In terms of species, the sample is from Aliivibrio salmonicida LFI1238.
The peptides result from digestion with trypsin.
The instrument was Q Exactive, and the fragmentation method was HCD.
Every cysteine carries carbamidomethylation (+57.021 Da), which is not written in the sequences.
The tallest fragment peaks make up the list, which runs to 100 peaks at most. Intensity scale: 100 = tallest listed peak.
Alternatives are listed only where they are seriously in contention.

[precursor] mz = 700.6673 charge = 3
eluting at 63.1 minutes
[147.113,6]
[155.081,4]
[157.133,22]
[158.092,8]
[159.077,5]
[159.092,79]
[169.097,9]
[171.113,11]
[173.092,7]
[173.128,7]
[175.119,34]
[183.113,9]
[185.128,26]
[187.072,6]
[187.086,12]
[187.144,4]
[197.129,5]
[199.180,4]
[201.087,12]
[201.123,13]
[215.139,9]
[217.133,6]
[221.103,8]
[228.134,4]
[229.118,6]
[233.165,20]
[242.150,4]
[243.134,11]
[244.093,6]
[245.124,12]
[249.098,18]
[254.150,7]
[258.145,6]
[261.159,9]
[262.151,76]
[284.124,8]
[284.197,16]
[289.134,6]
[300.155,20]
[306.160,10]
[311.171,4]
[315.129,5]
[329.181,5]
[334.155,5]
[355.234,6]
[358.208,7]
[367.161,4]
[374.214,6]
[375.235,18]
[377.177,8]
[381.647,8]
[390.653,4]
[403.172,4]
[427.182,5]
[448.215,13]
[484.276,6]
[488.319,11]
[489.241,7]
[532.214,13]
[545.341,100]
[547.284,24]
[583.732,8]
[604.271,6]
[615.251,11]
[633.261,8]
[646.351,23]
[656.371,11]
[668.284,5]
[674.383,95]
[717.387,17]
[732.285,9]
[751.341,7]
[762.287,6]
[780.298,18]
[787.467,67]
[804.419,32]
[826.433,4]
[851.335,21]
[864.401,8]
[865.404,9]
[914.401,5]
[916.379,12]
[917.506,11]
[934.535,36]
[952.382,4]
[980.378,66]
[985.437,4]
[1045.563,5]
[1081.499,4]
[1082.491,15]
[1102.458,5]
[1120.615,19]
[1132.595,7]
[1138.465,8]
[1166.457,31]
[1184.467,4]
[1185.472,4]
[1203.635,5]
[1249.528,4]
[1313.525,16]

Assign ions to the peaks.
* 155.081 = int(PG)
* 158.092 = y1-NH3
* 159.077 = int(GE-CO)
* 159.092 = immonium W
* 171.113 = int(GL)
* 173.092 = int(AE-CO)
* 173.128 = int(LS-CO)
* 175.119 = y1
* 183.113 = int(LS-H2O)
* 187.072 = int(GE)
* 201.087 = int(AE)
* 201.123 = int(LS)
* 215.139 = int(IE-CO)
* 221.103 = a2
* 233.165 = int(FI-CO)
* 243.134 = int(IE)
* 245.124 = y2-NH3
* 249.098 = b2
* 261.159 = int(FI)
* 262.151 = y2
* 284.124 = int(PGE)
* 300.155 = int(IEG)
* 306.160 = int(WF-CO)
* 329.181 = y6-NH3^2+
* 334.155 = int(WF)
* 358.208 = y3-NH3
* 375.235 = y3
* 381.647 = b7-H2O^2+
* 390.653 = b7^2+
* 403.172 = b4
* 488.319 = y4
* 532.214 = b5
* 545.341 = y5
* 583.732 = b10^2+
* 615.251 = b6-H2O
* 633.261 = b6
* 656.371 = y6-H2O
* 674.383 = y6
* 762.287 = b7-H2O
* 780.298 = b7
* 787.467 = y7
* 851.335 = b8
* 916.379 = b9-CH4SO
* 917.506 = y8-NH3
* 934.535 = y8
* 952.382 = a9
* 980.378 = b9
* 1102.458 = b10-CH4SO
* 1120.615 = y9
* 1138.465 = a10
* 1166.457 = b10
* 1249.528 = b11-CH4SO
* 1313.525 = b11

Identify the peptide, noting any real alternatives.
  [Gln->pyro-Glu]-QHPGETM[Oxidation]AEWFIEGLLSR 99%
Likely co-fragmented peptide: AIVAEVNEAASGALSAVVADSR (3+), giving b2 185.128, b3 284.197, b4 355.234, y3 377.177, y4 448.215, b5 484.276, y5 547.284, y6 646.351, y7 717.387, y8 804.419, b8 826.433, y11 1045.563, y12 1132.595, y13 1203.635